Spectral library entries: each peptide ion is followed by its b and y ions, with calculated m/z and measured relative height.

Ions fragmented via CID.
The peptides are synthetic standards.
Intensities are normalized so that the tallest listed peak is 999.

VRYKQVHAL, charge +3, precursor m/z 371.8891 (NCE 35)
128.592	20	b2 2+
132.102	110	y1
203.139	140	y2
256.177	60	b2
274.171	50	b4 2+
284.166	60	y5 2+
338.200	70	b5 2+
340.198	50	y3
348.214	20	y6 2+
387.735	20	b6 2+
419.240	60	b3
429.745	30	y7 2+
439.266	100	y4
456.264	999	b7 2+
491.783	699	b8 2+
507.796	30	y8 2+
547.335	160	b4
567.325	50	y5
774.462	10	b6

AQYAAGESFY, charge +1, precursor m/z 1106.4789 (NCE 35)
329.150	20	y2
363.166	30	b3
416.182	60	y3
434.203	40	b4
505.241	100	b5
545.224	80	y4
562.262	120	b6
602.246	60	y5
673.283	380	y6
691.305	460	b7
744.320	190	y7
778.337	539	b8
907.383	929	y8
925.405	999	b9

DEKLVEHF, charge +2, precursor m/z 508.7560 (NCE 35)
166.086	200	y1
243.632	82	b4 2+
245.077	94	b2
266.132	12	y4 2+
303.145	200	y2
322.674	24	y5 2+
373.172	106	b3
386.721	564	y6 2+
426.217	999	b7 2+
432.188	212	y3
451.243	976	y7 2+
486.256	552	b4
531.256	376	y4
585.324	153	b5
644.340	529	y5
714.367	200	b6
772.435	200	y6
851.426	212	b7